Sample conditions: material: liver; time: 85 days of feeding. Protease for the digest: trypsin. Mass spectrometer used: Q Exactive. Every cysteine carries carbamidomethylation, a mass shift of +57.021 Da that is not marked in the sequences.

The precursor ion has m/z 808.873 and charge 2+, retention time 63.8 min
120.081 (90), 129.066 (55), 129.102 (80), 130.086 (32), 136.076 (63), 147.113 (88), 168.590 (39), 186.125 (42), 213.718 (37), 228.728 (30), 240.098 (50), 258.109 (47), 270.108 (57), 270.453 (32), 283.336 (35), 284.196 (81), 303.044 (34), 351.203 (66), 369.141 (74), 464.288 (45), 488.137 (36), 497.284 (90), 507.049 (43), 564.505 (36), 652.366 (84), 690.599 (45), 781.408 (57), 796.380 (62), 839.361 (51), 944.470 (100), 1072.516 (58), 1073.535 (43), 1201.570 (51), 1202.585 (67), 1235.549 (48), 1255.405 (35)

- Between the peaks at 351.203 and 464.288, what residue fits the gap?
  The spacing of 113.085 matches leucine or isoleucine (L/I), whose residue mass is 113.084.

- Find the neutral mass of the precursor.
  The m/z less the proton mass (1.00728), all multiplied by 2, is 1615.731 Da.

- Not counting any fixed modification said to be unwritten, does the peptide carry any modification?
  No reportable modification.

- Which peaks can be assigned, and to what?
  147.11 → y1
351.20 → y3
464.29 → y4
652.37 → y6
781.41 → y7
944.47 → y8
1201.57 → y10
129.10 → y1-H2O
130.09 → y1-NH3
270.11 → b3-H2O
120.08 → imm F
136.08 → imm Y

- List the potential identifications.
  #1 ASEQEQYESTIGFK [0.99]